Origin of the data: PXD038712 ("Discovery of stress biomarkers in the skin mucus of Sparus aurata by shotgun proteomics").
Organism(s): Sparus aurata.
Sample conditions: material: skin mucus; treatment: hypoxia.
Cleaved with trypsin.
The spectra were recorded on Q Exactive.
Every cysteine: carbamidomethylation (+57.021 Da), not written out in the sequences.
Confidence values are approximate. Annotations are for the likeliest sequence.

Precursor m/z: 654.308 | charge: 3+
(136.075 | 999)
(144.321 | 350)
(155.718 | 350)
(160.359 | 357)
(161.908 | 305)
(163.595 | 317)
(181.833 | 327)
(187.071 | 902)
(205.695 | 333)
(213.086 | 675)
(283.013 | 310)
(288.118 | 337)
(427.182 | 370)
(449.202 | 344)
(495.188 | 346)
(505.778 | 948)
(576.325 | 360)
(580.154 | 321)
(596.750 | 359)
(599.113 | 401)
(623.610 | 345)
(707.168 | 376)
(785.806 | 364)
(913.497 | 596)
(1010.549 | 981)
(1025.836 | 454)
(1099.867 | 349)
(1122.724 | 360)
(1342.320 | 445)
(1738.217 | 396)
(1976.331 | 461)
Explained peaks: nothing assigned
Putative peptide: no reliable match